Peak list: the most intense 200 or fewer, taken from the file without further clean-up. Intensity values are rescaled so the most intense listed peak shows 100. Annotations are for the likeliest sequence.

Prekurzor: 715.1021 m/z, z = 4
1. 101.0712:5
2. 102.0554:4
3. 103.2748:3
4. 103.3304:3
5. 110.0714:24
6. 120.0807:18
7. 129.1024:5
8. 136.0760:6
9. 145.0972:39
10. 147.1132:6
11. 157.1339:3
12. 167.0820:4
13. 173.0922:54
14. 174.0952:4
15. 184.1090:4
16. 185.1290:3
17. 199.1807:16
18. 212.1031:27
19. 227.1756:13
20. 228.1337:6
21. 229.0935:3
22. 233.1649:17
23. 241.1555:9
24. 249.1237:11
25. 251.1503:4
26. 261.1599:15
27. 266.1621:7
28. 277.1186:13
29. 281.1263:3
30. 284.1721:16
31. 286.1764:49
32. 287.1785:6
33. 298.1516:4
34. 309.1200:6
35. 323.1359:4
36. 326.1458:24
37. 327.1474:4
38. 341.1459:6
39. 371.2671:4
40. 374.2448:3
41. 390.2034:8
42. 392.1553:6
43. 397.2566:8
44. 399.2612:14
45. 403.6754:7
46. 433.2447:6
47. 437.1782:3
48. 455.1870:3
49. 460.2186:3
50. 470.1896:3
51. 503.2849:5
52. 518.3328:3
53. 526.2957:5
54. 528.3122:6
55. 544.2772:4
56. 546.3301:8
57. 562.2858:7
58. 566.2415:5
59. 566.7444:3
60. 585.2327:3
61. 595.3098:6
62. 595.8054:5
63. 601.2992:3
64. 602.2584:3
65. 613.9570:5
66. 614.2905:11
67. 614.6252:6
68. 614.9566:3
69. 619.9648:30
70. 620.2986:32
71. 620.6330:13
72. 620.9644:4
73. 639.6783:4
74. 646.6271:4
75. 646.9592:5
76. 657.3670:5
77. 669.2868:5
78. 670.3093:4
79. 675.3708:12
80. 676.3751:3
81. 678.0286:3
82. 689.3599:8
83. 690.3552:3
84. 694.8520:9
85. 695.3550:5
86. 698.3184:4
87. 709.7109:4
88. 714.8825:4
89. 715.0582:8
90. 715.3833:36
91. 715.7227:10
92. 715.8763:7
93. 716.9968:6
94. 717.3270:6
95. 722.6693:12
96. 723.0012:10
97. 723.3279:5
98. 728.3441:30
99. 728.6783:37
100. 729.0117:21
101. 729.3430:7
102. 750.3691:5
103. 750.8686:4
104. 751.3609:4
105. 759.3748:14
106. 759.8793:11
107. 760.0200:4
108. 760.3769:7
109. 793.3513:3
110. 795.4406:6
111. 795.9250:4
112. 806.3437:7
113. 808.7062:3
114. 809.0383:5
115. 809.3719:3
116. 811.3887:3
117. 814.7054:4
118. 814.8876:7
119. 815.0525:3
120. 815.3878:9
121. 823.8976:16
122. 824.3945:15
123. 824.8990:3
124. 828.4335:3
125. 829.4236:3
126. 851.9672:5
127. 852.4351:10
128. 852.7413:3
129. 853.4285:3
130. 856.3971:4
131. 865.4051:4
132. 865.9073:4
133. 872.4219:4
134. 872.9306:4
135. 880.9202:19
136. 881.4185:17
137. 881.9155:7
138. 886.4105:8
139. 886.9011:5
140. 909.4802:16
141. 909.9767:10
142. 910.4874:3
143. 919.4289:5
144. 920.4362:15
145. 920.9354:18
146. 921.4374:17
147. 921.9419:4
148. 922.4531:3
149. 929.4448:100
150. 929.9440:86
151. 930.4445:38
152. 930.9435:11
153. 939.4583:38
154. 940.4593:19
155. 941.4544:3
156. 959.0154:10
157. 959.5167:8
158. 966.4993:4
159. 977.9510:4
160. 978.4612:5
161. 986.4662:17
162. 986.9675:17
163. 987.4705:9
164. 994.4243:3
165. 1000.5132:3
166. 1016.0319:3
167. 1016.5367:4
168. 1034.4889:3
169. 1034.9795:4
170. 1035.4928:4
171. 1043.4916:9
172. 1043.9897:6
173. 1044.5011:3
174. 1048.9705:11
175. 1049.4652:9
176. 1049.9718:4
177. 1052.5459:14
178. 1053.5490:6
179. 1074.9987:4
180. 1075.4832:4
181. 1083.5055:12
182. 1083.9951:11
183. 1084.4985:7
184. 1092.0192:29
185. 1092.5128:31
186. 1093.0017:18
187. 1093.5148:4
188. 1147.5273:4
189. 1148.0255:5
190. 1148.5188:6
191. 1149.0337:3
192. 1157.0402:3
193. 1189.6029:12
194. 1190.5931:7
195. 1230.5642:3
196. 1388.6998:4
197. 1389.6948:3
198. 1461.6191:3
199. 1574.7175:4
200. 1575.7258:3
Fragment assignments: y1 = 147.1132, y2 = 284.1721, y3 = 397.2566, y4 = 526.2957, y5 = 689.3599, y6 = 852.4351, y7 = 939.4583, y8 = 1052.5459, y9 = 1189.6029, y9^2 = 595.3098, y11 = 1388.6998, y11^2 = 694.8520, y12^2 = 759.3748, y13^2 = 823.8976, y14^2 = 880.9202, y15^2 = 929.4448, y15^3 = 619.9648, y16^2 = 986.4662, y17^2 = 1043.4916, y18^2 = 1092.0192, y18^3 = 728.3441, b2 = 173.0922, b3 = 286.1764, b4 = 399.2612, b5 = 546.3301, b6 = 675.3708, b9 = 1000.5132, y1-H2O = 129.1024, y2-H2O = 266.1621, y12-H2O^2 = 750.3691, y13-H2O^2 = 814.8876, y13-NH3^2 = 815.3878, y15-H2O^2 = 920.4362, y16-NH3^2 = 977.9510, y17-H2O^2 = 1034.4889, y18-NH3^2 = 1083.5055, y19-H2O^2 = 1147.5273, b6-H2O = 657.3670, a2 = 145.0972, a4 = 371.2671, a5 = 518.3328, internal AI-CO = 157.1339, internal PN-CO = 184.1090, internal AI = 185.1290, internal IL-CO = 199.1807, internal PN = 212.1031, internal IL = 227.1756, internal NN = 229.0935, internal LF-CO = 233.1649, internal FE-CO = 249.1237, internal HI = 251.1503, internal LF = 261.1599, internal FE = 277.1186, internal EPN-H2O = 323.1359, internal PNN = 326.1458, internal EPN = 341.1459, internal ILF = 374.2448, internal LFE = 390.2034, internal EPNN = 455.1870, internal PNEE = 470.1896, internal ILFE = 503.2849, internal PNEEAQ = 669.2868, Imm-Q = 101.0712, Imm-E = 102.0554, Imm-H = 110.0714, Imm-F = 120.0807, Imm-Y = 136.0760, b2 iso1 = 174.0952, b3 iso1 = 287.1785, internal PNN iso1 = 327.1474, y15^3 iso1 = 620.2986, y15^3 iso2 = 620.6330, y15^3 iso3 = 620.9644, b6 iso1 = 676.3751, y11^2 iso1 = 695.3550, y18^3 iso1 = 728.6783, y18^3 iso2 = 729.0117, y18^3 iso3 = 729.3430, y12-H2O^2 iso1 = 750.8686, y12^2 iso1 = 759.8793, y12^2 iso2 = 760.3769, y13^2 iso1 = 824.3945, y13^2 iso2 = 824.8990, y14^2 iso1 = 881.4185, y14^2 iso2 = 881.9155, y15-H2O^2 iso1 = 920.9354, y15-H2O^2 iso2 = 921.4374, y15-H2O^2 iso3 = 921.9419, y15^2 iso1 = 929.9440, y15^2 iso2 = 930.4445, y15^2 iso3 = 930.9435, y7 iso1 = 940.4593, y7 iso2 = 941.4544, y16-NH3^2 iso1 = 978.4612, y16^2 iso1 = 986.9675, y16^2 iso2 = 987.4705, y17^2 iso1 = 1043.9897, y8 iso1 = 1053.5490, y18^2 iso1 = 1092.5128, y19-H2O^2 iso1 = 1148.0255, y19-H2O^2 iso2 = 1148.5188, y11 iso1 = 1389.6948
What it could be:
* TAILFEPNNPNEEAQHISYYELHK - 0.99
Chemical formula: C129H189N33O41 | Monoisotopic mass: 2856.3719 Da | Error: +2.6 ppm | Explained intensity: 72% | Backbone bonds with an ion: 21 of 23 | Taxon: Cellulophaga lytica

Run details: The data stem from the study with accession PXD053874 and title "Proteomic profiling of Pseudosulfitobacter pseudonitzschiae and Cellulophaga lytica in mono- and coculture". Organisms in this study: Cellulophaga lytica and Pseudosulfitobacter pseudonitzschiae. Conditions of this sample: material: cells from agar colonies; medium: RMAR agar (1.2% agar). Enzymatic digestion was performed using trypsin. MS2 spectra: HCD, acquired on Orbitrap Exploris 480.